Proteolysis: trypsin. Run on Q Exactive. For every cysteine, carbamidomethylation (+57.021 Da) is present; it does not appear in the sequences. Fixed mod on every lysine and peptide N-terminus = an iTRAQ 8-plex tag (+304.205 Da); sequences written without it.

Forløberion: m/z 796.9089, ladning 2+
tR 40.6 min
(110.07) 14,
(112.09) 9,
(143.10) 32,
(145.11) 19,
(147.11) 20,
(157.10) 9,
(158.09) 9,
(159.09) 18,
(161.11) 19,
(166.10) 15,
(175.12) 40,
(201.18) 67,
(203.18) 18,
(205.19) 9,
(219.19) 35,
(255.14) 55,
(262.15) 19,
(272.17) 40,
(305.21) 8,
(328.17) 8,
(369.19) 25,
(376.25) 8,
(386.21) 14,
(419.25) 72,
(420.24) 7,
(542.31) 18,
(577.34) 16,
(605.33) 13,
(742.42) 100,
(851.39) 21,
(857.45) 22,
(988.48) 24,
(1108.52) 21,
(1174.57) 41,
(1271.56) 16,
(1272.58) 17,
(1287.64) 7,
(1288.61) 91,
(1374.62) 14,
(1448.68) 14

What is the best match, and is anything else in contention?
{"NWMN(+0.98)SLGVNPR": "99%"}

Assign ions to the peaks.
m/z 742.42: y7
m/z 419.25: b1
m/z 255.14: y2-NH3
m/z 1174.57: y10
m/z 175.12: y1
m/z 272.17: y2
m/z 369.19: y3-NH3
m/z 988.48: y9
m/z 857.45: y8
m/z 851.39: b4
m/z 542.31: y5
m/z 159.09: immonium W
m/z 577.34: a2
m/z 386.21: y3
m/z 605.33: b2
m/z 112.09: immonium R-NH3
m/z 157.10: int(GV)
m/z 158.09: y1-NH3

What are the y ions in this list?
y1, y2, y3, y5, y7, y8, y9 and y10.

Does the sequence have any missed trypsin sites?
None.

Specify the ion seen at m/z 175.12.
At m/z 175.12 the ion is y1, which denotes the last residue (R), charge 1+.